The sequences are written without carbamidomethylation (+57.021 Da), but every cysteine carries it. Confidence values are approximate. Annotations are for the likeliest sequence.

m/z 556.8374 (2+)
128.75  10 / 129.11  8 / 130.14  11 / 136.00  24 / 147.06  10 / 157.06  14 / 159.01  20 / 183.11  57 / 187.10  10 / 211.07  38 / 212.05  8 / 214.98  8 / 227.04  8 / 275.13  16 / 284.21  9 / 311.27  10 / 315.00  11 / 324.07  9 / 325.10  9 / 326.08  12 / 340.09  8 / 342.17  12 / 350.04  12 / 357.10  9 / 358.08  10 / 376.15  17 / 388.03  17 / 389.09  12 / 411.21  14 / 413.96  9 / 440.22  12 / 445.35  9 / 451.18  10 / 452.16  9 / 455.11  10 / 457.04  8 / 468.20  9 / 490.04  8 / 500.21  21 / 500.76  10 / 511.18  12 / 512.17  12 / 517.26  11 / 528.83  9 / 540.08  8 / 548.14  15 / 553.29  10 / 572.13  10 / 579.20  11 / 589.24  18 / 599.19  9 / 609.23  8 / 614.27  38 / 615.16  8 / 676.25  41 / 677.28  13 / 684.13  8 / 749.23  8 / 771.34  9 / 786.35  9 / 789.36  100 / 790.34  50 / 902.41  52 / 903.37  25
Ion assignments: {"y(1)": 147.06, "y(3)": 275.13, "y(4)": 376.15, "y(6)": 589.24, "y(7)": 676.25, "y(8)": 789.36, "y(9)": 902.41, "y(10)++": 500.21, "b(2)": 211.07, "b(3)": 324.07, "y(8)-H2O": 771.34, "a(2)": 183.11, "y(7) M+1": 677.28, "y(8) M+1": 790.34, "y(9) M+1": 903.37}
Likeliest peptide: IPIISNVTGAK - 99%
Calculated monoisotopic mass: 1111.6601 Da
Bond coverage: 8 of 10
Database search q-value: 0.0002
From protein: Beta-ketoacyl synthase (Tery_3822, Q10Y08)
Protein positions: 796-806
Species: Trichodesmium erythraeum

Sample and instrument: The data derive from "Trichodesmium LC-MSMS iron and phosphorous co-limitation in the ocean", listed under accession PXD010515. The sample analysed here came from Trichodesmium erythraeum IMS101. Experimental condition: strain: IMS101. Digestion protease: trypsin. Instrument = Orbitrap Fusion. Low-resolution MS/MS; allow 0.5 m/z on fragment masses.